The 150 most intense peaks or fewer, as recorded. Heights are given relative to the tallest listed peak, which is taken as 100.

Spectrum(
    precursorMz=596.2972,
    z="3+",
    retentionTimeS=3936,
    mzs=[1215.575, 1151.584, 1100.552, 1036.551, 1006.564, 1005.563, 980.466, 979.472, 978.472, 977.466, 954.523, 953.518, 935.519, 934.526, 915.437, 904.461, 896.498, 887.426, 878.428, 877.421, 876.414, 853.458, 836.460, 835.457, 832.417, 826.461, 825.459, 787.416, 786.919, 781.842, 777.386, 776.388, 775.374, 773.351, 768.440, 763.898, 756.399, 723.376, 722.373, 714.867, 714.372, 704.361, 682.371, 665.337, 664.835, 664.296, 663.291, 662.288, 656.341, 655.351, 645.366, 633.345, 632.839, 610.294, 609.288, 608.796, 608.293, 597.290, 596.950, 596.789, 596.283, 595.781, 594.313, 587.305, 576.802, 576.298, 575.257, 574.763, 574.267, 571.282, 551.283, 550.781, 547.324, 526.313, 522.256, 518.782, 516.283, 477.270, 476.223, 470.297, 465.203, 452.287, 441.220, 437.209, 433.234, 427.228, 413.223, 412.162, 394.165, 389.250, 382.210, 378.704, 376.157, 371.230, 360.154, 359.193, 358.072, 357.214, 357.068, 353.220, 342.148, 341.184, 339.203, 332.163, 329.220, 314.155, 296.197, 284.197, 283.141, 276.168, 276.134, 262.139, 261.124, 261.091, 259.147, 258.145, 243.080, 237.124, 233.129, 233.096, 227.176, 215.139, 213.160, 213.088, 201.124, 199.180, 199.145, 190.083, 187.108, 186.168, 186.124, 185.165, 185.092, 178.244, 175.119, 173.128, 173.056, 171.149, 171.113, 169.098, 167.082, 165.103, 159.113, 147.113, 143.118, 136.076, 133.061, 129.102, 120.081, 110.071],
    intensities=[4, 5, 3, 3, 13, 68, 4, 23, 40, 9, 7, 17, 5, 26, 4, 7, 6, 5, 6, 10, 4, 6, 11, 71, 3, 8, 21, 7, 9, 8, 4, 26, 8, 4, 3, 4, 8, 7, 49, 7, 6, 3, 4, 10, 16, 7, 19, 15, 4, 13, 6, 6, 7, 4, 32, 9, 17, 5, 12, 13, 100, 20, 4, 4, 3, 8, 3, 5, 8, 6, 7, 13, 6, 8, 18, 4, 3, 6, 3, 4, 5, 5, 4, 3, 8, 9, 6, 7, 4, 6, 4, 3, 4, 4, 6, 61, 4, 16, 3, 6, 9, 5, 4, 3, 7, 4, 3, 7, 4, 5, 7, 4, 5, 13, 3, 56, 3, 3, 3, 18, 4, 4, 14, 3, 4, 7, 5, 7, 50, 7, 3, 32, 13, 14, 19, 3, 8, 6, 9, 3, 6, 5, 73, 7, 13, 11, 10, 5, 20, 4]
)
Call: EMVVLDM(ox)GAGIEHLTR
Reliability: firm, 99%
Formula: C75H127N21O25S2
Monoisotopic mass: 1785.8753 Da
Precursor error: -3.1 ppm
Matched intensity: 19%
Measured neutral mass: 1785.870 Da
Peak assignments: 110.07 is H immonium, 175.12 is y1, 186.12 is y3-H2O++, 233.10 is a2, 243.08 is b2-H2O, 261.09 is b2, 276.17 is y2, 332.16 is a3, 342.15 is b3-H2O, 360.15 is b3, 389.25 is y3, 441.22 is b4-H2O, 477.27 is y9++, 518.78 is y10-CH4SO++, 526.31 is y4, 550.78 is y10++, 551.28 is y10++ iso1, 576.30 is y11-CH4SO++, 576.80 is y11-CH4SO++ iso1, 608.29 is y11++, 608.80 is y11++ iso1, 632.84 is y12-CH4SO++, 633.35 is y12-CH4SO++ iso1, 655.35 is y5, 664.84 is y12++, 665.34 is y12++ iso1, 682.37 is y13-CH4SO++, 714.37 is y13++, 714.87 is y13++ iso1, 763.90 is y14++, 768.44 is y6, 825.46 is y7, 826.46 is y7 iso1, 896.50 is y8, 953.52 is y9, 954.52 is y9 iso1, 1036.55 is y10-CH4SO, 1100.55 is y10, 1151.58 is y11-CH4SO, 1215.58 is y11
Looks chimeric with: SVAVLLSYPDK (2+), giving 147.11 is y1, 187.11 is b2, 258.15 is b3, 262.14 is y2, 357.21 is b4, 359.19 is y3, 470.30 is b5, 522.26 is y4, 609.29 is y5, 722.37 is y6, 835.46 is y7, 934.53 is y8, 1005.56 is y9

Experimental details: Derived from Moorella thermoacetica ATCC 39073. Sample details: strain: ATCC 39073. Digest: trypsin. Spectra were recorded on Orbitrap Fusion Lumos using HCD fragmentation.